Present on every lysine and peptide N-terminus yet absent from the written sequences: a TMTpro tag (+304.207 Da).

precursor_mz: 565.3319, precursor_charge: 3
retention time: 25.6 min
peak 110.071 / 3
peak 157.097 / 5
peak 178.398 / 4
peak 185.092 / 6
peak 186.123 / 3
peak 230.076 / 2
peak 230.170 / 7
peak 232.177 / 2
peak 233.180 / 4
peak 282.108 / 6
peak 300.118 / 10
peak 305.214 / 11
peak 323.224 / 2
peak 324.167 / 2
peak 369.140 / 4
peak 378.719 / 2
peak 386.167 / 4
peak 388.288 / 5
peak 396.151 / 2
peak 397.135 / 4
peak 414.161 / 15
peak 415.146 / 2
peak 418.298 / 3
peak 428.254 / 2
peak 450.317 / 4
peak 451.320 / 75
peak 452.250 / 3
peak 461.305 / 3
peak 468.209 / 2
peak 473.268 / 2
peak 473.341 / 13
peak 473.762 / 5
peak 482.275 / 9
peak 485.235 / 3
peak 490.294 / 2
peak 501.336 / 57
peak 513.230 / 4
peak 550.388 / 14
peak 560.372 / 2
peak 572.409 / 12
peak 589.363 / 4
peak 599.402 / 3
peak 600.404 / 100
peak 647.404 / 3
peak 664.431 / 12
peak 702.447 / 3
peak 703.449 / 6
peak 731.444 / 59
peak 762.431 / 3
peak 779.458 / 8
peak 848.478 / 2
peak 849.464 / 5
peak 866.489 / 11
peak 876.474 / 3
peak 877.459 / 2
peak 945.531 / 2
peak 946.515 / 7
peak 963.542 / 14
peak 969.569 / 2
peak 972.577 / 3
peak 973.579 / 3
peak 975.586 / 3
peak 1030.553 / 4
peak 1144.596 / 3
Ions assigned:
y1 451.320
y2 550.388
y3 664.431
y4 779.458
y5 866.489
y6 963.542
y6²⁺ 482.275
b2 501.336
b3 600.404
b4 731.444
b7 1030.553
b8 1144.596
y3-NH3 647.404
y4-NH3 762.431
y5-H2O 848.478
y5-NH3 849.464
y6-H2O 945.531
y6-NH3 946.515
y6-H2O²⁺ 473.268
y6-NH3²⁺ 473.762
a2 473.341
a3 572.409
a4 703.449
int(PS-CO) 157.097
int(PS) 185.092
int(DN) 230.076
int(PSD-H2O) 282.108
int(PSD) 300.118
int(PSDN) 414.161
int(PSDNV) 513.230
cleaved tag 305.214
Candidate: PVVMPSDNVK
Probability correct: 99%
Mods: only the fixed ones
Theoretical neutral mass: 1692.9730 Da
Backbone bonds with an ion: 8 of 9
Residues the ladder does not order: P1-V2

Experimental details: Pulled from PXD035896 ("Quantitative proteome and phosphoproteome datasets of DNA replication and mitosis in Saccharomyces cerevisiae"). The origin of the sample is Saccharomyces cerevisiae. Cells harvested by centrifugation, rinsed with 20% TCA, digested, TMT-labelled and multiplexed; proteome and phosphopeptide-enriched fractions analysed on Orbitrap Fusion Lumos and Orbitrap Eclipse. Conditions of this sample: strain: W303; material: cells; genotype: wild type; medium: YEPD (yeast extract, peptone, glucose); method: TMT isobaric labelling. Digest: trypsin. The method of fragmentation was HCD.